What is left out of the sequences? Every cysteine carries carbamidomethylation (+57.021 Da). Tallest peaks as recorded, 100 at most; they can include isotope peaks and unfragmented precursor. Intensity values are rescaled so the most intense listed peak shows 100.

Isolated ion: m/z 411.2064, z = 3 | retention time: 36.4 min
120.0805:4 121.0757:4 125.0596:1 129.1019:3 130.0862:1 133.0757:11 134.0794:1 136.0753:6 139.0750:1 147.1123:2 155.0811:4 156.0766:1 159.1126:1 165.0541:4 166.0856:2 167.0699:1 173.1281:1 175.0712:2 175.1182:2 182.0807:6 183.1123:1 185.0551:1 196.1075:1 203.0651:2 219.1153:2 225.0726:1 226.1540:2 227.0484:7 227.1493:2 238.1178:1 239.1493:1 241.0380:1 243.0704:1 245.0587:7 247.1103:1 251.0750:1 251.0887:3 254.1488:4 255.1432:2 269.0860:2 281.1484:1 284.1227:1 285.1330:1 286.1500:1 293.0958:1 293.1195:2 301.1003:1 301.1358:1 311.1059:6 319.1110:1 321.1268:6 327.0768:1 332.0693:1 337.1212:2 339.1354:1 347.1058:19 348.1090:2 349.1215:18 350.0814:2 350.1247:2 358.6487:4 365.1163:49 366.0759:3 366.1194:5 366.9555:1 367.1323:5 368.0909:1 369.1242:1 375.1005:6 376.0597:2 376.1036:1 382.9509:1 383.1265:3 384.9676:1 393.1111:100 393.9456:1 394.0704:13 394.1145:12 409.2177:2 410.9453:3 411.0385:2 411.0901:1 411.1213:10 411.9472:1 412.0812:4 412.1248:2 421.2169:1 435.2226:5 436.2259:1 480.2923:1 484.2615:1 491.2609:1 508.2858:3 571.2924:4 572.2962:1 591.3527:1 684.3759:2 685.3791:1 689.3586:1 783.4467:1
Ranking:
1. DSVM(ox)VLSATHR [0.90]
Modified residues: oxidation on M4
Mass error: -4.3 ppm
Explained intensity: 4%
Protein: 5'-AMP-activated protein kinase subunit beta-2 (PRKAB2, O43741)
Location: 248-258
Species: Homo sapiens
Ion assignments: y5 at 571.2924, y6 at 684.3759, y1 at 175.1182, a2 at 175.0712, b2 at 203.0651, y5 13C at 572.2962, y6 13C at 685.3791, b2-H2O at 185.0551, y7 at 783.4467, y4 at 484.2615, b3-H2O at 284.1227, y5 2+ at 286.1500

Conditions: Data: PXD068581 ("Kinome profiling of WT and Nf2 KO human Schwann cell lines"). The sample derives from Homo sapiens. Sample conditions: strain: hTERT ipn02.3 2lambda Schwann cell line; material: cultured Schwann cells; genotype: NF2 knockout; clone: NF2 knockout clone 3; medium: DMEM with 10% fetal bovine serum; extract: multiplexed kinase inhibitor bead (MIB) enrichment. The proteins underwent trypsin digestion. The instrument in this experiment was Q Exactive HF; ions were fragmented by HCD.